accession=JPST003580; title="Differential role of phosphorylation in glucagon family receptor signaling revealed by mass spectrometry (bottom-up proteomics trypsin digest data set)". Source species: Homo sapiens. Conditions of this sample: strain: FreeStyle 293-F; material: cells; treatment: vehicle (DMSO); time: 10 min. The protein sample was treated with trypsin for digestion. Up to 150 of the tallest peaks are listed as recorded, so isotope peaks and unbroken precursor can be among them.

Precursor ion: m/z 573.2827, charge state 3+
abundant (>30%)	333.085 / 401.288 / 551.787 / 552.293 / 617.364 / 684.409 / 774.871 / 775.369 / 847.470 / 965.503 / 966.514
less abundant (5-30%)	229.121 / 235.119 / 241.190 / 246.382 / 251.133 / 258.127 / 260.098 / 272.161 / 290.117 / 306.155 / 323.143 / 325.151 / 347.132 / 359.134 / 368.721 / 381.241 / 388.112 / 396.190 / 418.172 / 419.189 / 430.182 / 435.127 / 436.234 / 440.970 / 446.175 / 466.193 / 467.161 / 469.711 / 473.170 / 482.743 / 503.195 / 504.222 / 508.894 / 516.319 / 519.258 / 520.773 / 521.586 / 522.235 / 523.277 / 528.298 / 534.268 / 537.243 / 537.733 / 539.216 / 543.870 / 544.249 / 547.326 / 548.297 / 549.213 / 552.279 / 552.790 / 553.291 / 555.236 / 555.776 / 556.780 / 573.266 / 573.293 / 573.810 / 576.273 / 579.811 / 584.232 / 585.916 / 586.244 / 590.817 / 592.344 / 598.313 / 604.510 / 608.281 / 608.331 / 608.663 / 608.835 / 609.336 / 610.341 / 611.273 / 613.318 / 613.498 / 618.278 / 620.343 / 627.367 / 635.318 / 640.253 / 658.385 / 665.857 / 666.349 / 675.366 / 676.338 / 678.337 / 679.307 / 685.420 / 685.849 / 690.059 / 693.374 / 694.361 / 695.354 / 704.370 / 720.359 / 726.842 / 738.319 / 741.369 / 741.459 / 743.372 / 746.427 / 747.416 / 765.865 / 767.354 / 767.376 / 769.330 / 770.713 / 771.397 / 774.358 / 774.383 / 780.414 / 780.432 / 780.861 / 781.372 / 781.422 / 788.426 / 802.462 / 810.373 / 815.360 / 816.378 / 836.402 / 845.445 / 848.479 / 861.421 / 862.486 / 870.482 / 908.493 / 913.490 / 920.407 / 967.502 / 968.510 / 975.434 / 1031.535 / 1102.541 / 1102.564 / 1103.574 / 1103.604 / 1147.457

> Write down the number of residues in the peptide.
The peptide is 14 residues long.

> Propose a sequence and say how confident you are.
(+57.02)-IC(+57.02)GDIHGQYTDLLR 0.85

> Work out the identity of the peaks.
401.288 is y3, 516.319 is y4, 617.364 is y5, 780.432 is y6, 908.493 is y7, 965.503 is y8, 1102.564 is y9, 551.787 is y9 2+, 608.331 is y10 2+, 694.361 is y12 2+, 774.358 is y13 2+, 503.195 is b4, 810.373 is b7, 469.711 is b8 2+, 685.849 is y12-NH3 2+, 765.865 is y13-NH3 2+, 920.407 is b8-H2O, 333.085 is internal C(+57.02)GD, 436.234 is internal IHGQ, 446.175 is internal C(+57.02)GDI, 552.293 is y9 2+ iso1, 552.790 is y9 2+ iso2, 553.291 is y9 2+ iso3, 608.835 is y10 2+ iso1, 609.336 is y10 2+ iso2, 966.514 is y8 iso1, 1103.574 is y9 iso1